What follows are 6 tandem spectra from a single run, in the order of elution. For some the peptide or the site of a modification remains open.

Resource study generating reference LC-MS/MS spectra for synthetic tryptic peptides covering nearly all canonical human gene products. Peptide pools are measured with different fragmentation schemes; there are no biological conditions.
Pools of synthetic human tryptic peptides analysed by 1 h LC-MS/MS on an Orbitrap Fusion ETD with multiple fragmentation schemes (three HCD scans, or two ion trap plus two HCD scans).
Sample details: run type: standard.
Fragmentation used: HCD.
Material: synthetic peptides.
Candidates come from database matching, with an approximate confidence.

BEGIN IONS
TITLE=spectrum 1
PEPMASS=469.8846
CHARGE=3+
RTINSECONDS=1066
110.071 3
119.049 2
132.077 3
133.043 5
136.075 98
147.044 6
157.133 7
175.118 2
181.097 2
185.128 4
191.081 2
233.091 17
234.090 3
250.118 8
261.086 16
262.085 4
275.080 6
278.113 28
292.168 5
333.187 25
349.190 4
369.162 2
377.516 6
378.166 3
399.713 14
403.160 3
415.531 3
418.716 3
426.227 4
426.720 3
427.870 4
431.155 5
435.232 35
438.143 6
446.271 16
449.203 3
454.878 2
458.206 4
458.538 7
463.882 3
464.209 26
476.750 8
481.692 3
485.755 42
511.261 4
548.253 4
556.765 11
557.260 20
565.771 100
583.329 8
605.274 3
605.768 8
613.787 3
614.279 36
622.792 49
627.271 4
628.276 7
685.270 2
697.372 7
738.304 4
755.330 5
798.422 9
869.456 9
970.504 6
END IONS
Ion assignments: y1 +R = 175.12 | y3 +GT = 333.19 | y4 +I = 446.27 | y5 +H = 583.33 | y5++ = 292.17 | y6 +N = 697.37 | y6++ = 349.19 | y7 +T = 798.42 | y7++ = 399.71 | y8 +A = 869.46 | y8++ = 435.23 | y9 +T = 970.50 | y9++ = 485.76 | y10++ +C[+57.0215] = 565.77 | y10+++ = 377.52 | y11++ +N = 622.79 | y11+++ = 415.53 | b2 +YN = 278.11 | b3 +C[+57.0215] = 438.14 | b8++ = 481.69 | y8-H2O++ = 426.23 | y8-NH3++ = 426.72 | y9-H2O++ = 476.75 | y10-H2O++ = 556.77 | y10-NH3++ = 557.26 | y11-H2O++ = 613.79 | y11-NH3++ = 614.28 | b2-NH3 = 261.09 | a2 = 250.12 | precursor-H2O+++ = 463.88 | precursor-NH3+++ = 464.21 | C[+57.0215]T-CO internal = 234.09 | C[+57.0215]T internal = 262.09 | NC[+57.0215] internal = 275.08 | immonium H = 110.07 | immonium C(cam) = 133.04 | immonium Y = 136.08
Best candidate: YNC[+57.0215]TATNHIGTR [very strong, 99%]

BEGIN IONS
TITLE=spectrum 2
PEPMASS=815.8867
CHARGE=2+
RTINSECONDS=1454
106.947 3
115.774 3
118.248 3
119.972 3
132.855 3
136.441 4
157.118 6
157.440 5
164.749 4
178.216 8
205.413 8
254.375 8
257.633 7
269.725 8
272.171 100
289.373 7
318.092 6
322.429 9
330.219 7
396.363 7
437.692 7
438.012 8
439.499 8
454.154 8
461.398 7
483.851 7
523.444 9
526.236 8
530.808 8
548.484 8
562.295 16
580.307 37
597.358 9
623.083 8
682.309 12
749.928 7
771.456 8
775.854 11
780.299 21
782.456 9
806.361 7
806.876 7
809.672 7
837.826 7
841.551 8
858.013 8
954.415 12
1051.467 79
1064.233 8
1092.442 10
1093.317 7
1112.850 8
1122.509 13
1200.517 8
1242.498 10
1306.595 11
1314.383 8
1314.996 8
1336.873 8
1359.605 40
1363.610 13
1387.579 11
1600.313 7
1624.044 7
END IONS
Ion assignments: y2 +PR = 272.17 | y8 = 954.42 | y9 +P = 1051.47 | y9++ = 526.24 | y10 +A = 1122.51 | y12 +PS = 1306.60 | y13 +G = 1363.61 | y13++ = 682.31 | b7 = 580.31 | b14 = 1359.61 | b7-H2O = 562.30 | precursor-H2O++ = 806.88
Best candidate: APVGPSAPPPDEEDPR [strong, 90%]

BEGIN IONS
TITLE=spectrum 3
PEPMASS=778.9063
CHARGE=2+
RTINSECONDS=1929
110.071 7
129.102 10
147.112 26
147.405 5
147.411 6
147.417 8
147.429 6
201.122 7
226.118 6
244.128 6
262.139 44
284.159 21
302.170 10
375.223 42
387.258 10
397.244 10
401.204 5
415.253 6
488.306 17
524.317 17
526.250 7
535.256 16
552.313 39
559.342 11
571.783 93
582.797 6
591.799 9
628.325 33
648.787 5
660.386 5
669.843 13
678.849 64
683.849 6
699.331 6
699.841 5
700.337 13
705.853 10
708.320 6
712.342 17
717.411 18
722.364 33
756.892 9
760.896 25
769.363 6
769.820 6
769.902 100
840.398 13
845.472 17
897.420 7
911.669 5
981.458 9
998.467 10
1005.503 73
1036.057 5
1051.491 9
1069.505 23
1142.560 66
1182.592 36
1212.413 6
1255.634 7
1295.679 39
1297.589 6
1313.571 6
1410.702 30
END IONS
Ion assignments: y1 +K = 147.11 | y2 +D = 262.14 | y3 +L = 375.22 | y4 +L = 488.31 | y5 +A = 559.34 | y6 +T = 660.39 | y7 +G = 717.41 | y8 +Q = 845.47 | y9 +C[+57.0215] = 1005.50 | y10 +H = 1142.56 | y10++ = 571.78 | y11 +L = 1255.63 | y11++ = 628.33 | y12++ +T = 678.85 | y13++ +S = 722.36 | b2 +LS = 201.12 | b3 +T = 302.17 | b4 +L = 415.25 | b5 +H = 552.31 | b6 +C[+57.0215] = 712.34 | b7 +Q = 840.40 | b8 +G = 897.42 | b9 +T = 998.47 | b10 +A = 1069.51 | b10++ = 535.26 | b11 +L = 1182.59 | b11++ = 591.80 | b12 +L = 1295.68 | b13 +D = 1410.70 | b13++ = 705.85 | y1-H2O = 129.10 | y2-H2O = 244.13 | y12-H2O++ = 669.84 | b3-H2O = 284.16 | b4-H2O = 397.24 | b10-H2O = 1051.49 | b10-H2O++ = 526.25 | b11-H2O++ = 582.80 | a4 = 387.26 | a5 = 524.32 | precursor-H2O++ = 769.90 | immonium H = 110.07
Best candidate: LSTLHC[+57.0215]QGTALLDK [very strong, 99%]

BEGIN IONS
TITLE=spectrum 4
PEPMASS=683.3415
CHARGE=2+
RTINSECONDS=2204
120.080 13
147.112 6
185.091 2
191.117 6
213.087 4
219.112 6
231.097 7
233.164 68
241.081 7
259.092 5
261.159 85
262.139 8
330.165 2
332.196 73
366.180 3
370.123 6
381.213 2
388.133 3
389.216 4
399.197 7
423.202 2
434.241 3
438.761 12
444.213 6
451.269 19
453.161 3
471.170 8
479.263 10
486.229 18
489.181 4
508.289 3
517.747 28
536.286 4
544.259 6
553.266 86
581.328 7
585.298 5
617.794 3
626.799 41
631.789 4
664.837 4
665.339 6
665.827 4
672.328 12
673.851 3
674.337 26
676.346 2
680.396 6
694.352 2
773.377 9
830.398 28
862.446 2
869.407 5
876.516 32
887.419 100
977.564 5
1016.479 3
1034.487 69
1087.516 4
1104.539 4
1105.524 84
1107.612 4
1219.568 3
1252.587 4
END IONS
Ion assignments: y1 +K = 147.11 | y2 +D = 262.14 | y3 +H = 399.20 | y4 +S = 486.23 | y5 +V = 585.30 | y6 +S = 672.33 | y7 +T = 773.38 | y8 +G = 830.40 | y9 +G = 887.42 | y9++ = 444.21 | y10 +F = 1034.49 | y10++ = 517.75 | y11 +A = 1105.52 | y11++ = 553.27 | y12 +F = 1252.59 | y12++ = 626.80 | b2 +LF = 261.16 | b3 +A = 332.20 | b4 +F = 479.26 | b5 +G = 536.29 | b7 +GT = 694.35 | b11 = 1104.54 | b12 +D = 1219.57 | y9-H2O = 869.41 | y10-H2O = 1016.48 | y11-H2O = 1087.52 | y11-H2O++ = 544.26 | y12-H2O++ = 617.79 | b7-H2O = 676.35 | b9-H2O = 862.45 | a2 = 233.16 | a4 = 451.27 | a5 = 508.29 | precursor-H2O++ = 674.34 | FA-CO internal = 191.12 | FA internal = 219.11 | FAF internal = 366.18 | FAFG internal = 423.20 | immonium F = 120.08
Best candidate: LFAFGGTSVSHDK [very strong, 99%]

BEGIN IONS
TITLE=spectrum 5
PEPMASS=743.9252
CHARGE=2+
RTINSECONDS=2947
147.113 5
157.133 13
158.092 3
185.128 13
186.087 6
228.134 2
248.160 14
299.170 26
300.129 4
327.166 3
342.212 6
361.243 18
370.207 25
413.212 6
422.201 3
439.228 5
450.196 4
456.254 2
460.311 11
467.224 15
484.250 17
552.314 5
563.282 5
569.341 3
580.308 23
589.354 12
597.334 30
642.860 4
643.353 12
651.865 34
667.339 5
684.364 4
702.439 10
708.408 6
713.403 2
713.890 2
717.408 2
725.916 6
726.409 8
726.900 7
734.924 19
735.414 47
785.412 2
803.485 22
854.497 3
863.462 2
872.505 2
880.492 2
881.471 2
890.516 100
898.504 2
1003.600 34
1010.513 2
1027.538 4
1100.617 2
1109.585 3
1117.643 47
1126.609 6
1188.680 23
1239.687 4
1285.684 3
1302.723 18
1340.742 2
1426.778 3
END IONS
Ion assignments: y1 +K = 147.11 | y2 +T = 248.16 | y3 +L = 361.24 | y4 +V = 460.31 | y5 +E = 589.35 | y6 +L = 702.44 | y7 +T = 803.49 | y8 +S = 890.52 | y9 +L = 1003.60 | y10 +N = 1117.64 | y11 +A = 1188.68 | y12 +N = 1302.72 | y12++ = 651.87 | y13++ +L = 708.41 | b2 +AL = 185.13 | b3 +N = 299.17 | b4 +A = 370.21 | b5 +N = 484.25 | b6 +L = 597.33 | b7 +S = 684.36 | b8 +T = 785.41 | b9 +L = 898.50 | b10 +E = 1027.54 | b11 +V = 1126.61 | b12 +L = 1239.69 | b13 +T = 1340.74 | y8-H2O = 872.51 | y10-NH3 = 1100.62 | y12-NH3 = 1285.68 | y12-H2O++ = 642.86 | y12-NH3++ = 643.35 | b5-NH3 = 467.22 | b6-NH3 = 580.31 | b7-NH3 = 667.34 | b9-H2O = 880.49 | b9-NH3 = 881.47 | b10-NH3 = 1010.51 | b11-NH3 = 1109.59 | a2 = 157.13 | a4 = 342.21 | a5 = 456.25 | a6 = 569.34 | precursor-H2O++ = 734.92 | precursor-NH3++ = 735.41 | NA-CO internal = 158.09 | NA internal = 186.09 | LN internal = 228.13 | NAN internal = 300.13 | LNAN internal = 413.21
Best candidate: ALNANLSTLEVLTK [very strong, 99%]

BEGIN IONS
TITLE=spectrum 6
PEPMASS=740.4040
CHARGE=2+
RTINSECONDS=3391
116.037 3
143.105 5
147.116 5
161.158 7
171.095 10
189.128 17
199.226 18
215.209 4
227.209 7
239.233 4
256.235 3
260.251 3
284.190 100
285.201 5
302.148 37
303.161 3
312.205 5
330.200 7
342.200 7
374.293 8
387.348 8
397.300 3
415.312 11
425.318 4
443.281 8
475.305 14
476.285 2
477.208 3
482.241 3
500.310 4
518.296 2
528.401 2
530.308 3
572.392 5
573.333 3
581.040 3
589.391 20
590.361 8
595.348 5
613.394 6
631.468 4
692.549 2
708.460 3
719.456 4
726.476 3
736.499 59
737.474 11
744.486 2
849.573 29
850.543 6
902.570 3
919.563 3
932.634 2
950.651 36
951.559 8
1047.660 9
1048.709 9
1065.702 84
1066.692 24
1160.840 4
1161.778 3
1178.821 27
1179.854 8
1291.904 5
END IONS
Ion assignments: nothing assigned
Best candidate: STLIDTLFNTNLK [weak, 60%]; alternatively something else [weak, 40%]